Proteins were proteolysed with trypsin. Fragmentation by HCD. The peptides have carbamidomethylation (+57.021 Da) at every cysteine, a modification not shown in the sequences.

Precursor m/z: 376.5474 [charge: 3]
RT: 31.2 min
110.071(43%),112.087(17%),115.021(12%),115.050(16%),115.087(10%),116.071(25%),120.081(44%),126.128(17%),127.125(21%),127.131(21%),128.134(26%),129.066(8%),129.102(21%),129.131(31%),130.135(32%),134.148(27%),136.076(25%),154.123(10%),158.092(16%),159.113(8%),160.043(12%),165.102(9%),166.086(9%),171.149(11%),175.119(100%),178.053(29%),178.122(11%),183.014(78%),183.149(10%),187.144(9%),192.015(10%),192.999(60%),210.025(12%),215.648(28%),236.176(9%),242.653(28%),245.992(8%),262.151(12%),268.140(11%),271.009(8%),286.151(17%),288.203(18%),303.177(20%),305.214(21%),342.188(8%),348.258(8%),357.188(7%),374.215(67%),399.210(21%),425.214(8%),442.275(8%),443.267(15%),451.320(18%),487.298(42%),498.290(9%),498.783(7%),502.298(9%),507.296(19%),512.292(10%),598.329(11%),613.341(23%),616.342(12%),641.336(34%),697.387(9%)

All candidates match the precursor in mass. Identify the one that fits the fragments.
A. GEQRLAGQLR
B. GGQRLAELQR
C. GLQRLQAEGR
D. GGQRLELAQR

Which one? D, GGQRLELAQR.

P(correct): 99%
Peak assignments: immonium R-NH3 = 112.087, b2 = 115.050, y1-NH3 = 158.092, y1 = 175.119, y2-NH3 = 286.151, y2 = 303.177, GQR internal = 342.188, y3-NH3 = 357.188, y3 = 374.215, b4 = 399.210, y7^2 = 443.267, y4 = 487.298, y8-H2O^2 = 498.290, y8-NH3^2 = 498.783, y8^2 = 507.296, b5 = 512.292, y5-H2O = 598.329, a6 = 613.341, y5 = 616.342, b6 = 641.336